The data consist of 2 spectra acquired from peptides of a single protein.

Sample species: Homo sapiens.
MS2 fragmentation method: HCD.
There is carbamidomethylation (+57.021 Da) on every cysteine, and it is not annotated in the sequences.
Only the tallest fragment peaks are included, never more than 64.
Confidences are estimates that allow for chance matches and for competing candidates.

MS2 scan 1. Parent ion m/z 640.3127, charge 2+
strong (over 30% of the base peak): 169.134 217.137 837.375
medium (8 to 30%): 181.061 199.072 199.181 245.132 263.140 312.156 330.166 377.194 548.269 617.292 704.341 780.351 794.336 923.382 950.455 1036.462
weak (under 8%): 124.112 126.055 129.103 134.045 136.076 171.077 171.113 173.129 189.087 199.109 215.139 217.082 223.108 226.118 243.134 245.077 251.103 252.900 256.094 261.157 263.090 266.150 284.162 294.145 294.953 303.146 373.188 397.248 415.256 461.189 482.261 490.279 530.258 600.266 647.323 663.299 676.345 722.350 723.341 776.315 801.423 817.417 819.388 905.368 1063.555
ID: ESLIGYRPTED
Probability: 0.99
Peak labels: 134.045 is y1, 136.076 is imm(Y), 171.113 is internal IG, 189.087 is a2, 199.072 is b2-H2O, 199.109 is internal PT, 217.082 is b2, 245.077 is y2-H2O, 263.090 is y2, 312.156 is b3-H2O, 330.166 is b3, 377.194 is internal GYR, 461.189 is y4, 482.261 is b5-H2O, 490.279 is internal IGYR, 600.266 is y5-NH3, 617.292 is y5, 780.351 is y6, 801.423 is b7-H2O, 837.375 is y7, 950.455 is y8, 1063.555 is y9

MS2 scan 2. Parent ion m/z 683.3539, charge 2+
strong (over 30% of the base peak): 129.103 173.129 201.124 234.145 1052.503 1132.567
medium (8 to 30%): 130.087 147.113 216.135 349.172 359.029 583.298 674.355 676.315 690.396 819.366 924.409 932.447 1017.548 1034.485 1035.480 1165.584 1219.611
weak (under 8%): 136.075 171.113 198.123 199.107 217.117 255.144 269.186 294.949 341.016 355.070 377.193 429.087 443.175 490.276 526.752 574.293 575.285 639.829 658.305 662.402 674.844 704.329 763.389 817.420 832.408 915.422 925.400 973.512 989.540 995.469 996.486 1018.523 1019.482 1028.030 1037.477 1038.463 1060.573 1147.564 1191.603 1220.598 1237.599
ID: SLIGYRPTEDSK
Probability: 0.99
Peak labels: 129.103 is y1-H2O, 130.087 is y1-NH3, 136.075 is imm(Y), 147.113 is y1, 171.113 is internal IG, 173.129 is a2, 199.107 is internal PT, 201.124 is b2, 216.135 is y2-H2O, 217.117 is y2-NH3, 234.145 is y2, 349.172 is y3, 377.193 is internal GYR, 443.175 is internal PTED, 490.276 is internal IGYR, 526.752 is y9²⁺, 574.293 is y10-H2O²⁺, 583.298 is y10²⁺, 658.305 is y6-H2O, 662.402 is a6, 674.355 is precursor-H2O²⁺, 674.844 is precursor-NH3²⁺, 676.315 is y6, 690.396 is b6, 832.408 is y7, 989.540 is a9, 1017.548 is b9, 1034.485 is y9-H2O, 1035.480 is y9-NH3, 1052.503 is y9, 1132.567 is b10, 1147.564 is y10-H2O, 1165.584 is y10, 1191.603 is a11, 1219.611 is b11

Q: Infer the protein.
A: Interferon gamma receptor 1 (IFNGR1, P15260).

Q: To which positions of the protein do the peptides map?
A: ESLIGYRPTED (474-484), SLIGYRPTEDSK (475-486).

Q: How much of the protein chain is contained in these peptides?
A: Of the 489 residues in the protein, the peptides cover 13, or 3%.